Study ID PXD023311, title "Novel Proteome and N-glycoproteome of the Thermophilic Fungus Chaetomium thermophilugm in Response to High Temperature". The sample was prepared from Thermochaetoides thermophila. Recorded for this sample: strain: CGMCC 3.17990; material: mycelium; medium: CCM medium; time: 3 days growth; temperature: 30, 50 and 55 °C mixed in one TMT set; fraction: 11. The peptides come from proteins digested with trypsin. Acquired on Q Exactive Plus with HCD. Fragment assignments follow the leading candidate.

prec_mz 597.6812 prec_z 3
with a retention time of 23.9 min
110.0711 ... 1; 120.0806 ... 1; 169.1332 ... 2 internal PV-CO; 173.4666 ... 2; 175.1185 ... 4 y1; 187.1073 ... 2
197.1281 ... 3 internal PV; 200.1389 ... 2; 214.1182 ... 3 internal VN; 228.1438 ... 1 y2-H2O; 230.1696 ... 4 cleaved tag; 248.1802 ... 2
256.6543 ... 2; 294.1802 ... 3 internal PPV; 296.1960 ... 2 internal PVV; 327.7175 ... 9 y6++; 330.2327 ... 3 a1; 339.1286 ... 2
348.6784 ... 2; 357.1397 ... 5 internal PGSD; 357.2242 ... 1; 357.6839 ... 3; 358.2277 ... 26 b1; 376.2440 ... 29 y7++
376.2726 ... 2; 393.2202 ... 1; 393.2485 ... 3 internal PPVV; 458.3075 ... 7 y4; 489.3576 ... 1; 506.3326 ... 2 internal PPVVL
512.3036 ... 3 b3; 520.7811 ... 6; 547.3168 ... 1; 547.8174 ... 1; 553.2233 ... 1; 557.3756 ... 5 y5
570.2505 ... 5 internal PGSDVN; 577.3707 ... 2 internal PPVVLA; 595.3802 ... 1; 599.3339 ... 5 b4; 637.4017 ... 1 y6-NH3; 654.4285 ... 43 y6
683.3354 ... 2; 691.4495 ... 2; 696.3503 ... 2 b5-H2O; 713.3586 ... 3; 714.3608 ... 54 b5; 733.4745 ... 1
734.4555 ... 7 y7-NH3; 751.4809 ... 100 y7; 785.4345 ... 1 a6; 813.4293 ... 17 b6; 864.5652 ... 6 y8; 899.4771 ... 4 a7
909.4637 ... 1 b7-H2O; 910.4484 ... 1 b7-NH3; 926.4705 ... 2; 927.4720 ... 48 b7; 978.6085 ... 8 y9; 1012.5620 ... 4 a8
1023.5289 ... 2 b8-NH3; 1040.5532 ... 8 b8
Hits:
1. [TMT6plex]-QPGSDVNLPPVVLAR (confidence 99%)
Modified residues: a TMT 6/10/11-plex tag on the N-terminus; Formula: C77[13C]4H136N21[15N]O23; Mass error: -2.0 ppm; Matched intensity: 91%; Backbone bonds with an ion: 11 of 14